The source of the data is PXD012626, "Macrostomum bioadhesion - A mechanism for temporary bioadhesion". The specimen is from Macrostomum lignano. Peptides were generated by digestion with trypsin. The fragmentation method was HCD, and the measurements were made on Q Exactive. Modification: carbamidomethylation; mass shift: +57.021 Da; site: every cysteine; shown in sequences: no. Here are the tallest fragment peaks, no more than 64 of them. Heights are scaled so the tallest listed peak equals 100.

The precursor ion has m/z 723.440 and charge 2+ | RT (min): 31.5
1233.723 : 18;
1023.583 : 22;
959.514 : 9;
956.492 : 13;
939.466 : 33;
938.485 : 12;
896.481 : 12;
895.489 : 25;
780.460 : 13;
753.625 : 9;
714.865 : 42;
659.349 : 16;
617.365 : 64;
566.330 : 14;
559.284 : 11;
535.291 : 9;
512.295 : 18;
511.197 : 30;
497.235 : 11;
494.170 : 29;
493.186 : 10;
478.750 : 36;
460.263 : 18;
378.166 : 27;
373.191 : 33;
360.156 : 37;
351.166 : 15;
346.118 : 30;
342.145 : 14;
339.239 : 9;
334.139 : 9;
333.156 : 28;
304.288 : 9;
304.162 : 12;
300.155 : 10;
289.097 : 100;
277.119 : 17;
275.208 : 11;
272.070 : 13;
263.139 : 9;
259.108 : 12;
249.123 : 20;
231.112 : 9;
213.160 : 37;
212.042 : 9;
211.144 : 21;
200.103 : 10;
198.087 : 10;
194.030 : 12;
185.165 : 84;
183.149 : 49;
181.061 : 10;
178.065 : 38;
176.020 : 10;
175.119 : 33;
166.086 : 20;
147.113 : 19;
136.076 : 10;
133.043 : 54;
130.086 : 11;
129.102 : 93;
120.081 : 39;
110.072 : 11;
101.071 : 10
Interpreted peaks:
m/z 120.081: F immonium
m/z 129.102: y1-H2O
m/z 130.086: y1-NH3
m/z 147.113: y1
m/z 185.165: a2
m/z 213.160: b2
m/z 275.208: y2
m/z 339.239: int. PLK
m/z 512.295: y9 2+
m/z 566.330: y5
m/z 617.365: y11 2+
m/z 780.460: y7
m/z 895.489: y8
m/z 1023.583: y9
m/z 1233.723: y11
Candidates, best first:
* LVPLKDTISGFKK (very high)
Modified residues: none
Formula: C68H116N16O18
Theoretical neutral mass: 1444.8654 Da
Explained intensity: 32%
Cleavages seen: 7 of 12
Observed mass: 1444.865 Da
Order not fixed by the main ion series: L1-V2, P3-L4, T7-I8, S9-F11